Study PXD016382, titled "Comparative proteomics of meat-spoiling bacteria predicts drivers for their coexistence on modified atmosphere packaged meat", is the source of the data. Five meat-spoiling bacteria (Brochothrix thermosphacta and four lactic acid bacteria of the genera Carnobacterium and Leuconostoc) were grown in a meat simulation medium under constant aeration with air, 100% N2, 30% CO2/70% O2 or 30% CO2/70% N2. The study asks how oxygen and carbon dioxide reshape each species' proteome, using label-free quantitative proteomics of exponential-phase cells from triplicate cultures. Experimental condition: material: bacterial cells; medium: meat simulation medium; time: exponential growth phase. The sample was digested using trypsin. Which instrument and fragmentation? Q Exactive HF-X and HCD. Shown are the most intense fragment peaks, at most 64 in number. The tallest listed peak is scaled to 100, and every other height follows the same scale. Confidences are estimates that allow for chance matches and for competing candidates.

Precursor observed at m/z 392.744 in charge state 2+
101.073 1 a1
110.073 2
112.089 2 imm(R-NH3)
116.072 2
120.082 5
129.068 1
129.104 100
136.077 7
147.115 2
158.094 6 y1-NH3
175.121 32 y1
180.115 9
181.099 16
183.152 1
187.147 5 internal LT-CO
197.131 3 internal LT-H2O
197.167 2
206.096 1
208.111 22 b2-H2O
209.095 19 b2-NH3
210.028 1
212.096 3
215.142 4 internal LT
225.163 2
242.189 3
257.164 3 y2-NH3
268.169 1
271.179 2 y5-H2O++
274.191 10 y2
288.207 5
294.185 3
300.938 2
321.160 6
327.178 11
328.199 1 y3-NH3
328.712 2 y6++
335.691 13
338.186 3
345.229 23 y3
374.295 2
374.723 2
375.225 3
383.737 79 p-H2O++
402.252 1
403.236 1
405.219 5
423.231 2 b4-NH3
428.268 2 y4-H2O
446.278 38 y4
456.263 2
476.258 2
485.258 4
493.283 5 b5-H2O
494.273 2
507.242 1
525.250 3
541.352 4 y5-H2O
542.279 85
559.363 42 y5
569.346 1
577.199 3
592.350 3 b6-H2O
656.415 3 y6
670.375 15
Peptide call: QPLTAVR
Estimated probability: 99%
Elemental formula: C34H61N11O10 | Explained intensity: 49% | Observed mass: 783.473 Da